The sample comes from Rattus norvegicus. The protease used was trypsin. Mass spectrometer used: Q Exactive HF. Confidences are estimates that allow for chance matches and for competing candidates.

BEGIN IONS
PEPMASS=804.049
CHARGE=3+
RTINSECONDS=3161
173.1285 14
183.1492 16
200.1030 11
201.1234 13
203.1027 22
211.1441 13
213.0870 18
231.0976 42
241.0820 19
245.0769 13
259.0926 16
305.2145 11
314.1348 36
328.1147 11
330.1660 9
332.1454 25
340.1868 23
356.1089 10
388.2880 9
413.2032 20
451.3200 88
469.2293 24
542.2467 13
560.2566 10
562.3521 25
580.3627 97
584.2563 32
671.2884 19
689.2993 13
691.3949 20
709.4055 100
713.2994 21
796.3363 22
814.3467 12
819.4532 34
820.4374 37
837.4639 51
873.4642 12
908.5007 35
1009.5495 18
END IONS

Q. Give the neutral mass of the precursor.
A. Neutral mass = 3 × (m/z − 1.00728) = 2409.125 Da.

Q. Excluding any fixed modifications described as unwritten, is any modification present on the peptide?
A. Yes, record a TMTpro tag on K18.

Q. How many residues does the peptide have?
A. 18 residues in total.

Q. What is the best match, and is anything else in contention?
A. TETVEEPLEEDETAQEEK(+304.21)
How sure: very high, 99%
Runners-up: n/a

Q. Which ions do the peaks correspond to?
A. y(1)+ = 451.3200 | y(2)+ = 580.3627 | y(3)+ = 709.4055 | y(4)+ = 837.4639 | y(5)+ = 908.5007 | y(6)+ = 1009.5495 | b(2)+ = 231.0976 | b(3)+ = 332.1454 | b(5)+ = 560.2566 | b(6)+ = 689.2993 | y(2)-H2O+ = 562.3521 | y(3)-H2O+ = 691.3949 | y(4)-H2O+ = 819.4532 | y(4)-NH3+ = 820.4374 | b(2)-H2O+ = 213.0870 | b(3)-H2O+ = 314.1348 | b(4)-H2O+ = 413.2032 | b(5)-H2O+ = 542.2467 | b(6)-H2O+ = 671.2884 | a(2)+ = 203.1027 | internal TV-CO = 173.1285 | internal PL-CO = 183.1492 | internal AQ = 200.1030 | internal TV = 201.1234 | internal PL = 211.1441 | internal EE-H2O = 241.0820 | internal ED = 245.0769 | internal EE = 259.0926 | internal ETV = 330.1660 | internal EPL = 340.1868 | internal EEPL = 469.2293 | internal PLEED = 584.2563 | internal PLEEDE = 713.2994 | cleaved tag = 305.2145

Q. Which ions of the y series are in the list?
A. y1, y2, y3, y4, y5 and y6.

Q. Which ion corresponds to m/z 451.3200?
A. At m/z 451.3200 the ion is y(1)+, which denotes the last residue (K), charge 1+.

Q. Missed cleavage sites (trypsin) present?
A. Zero missed sites.

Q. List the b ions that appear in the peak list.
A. b2, b3, b5 and b6.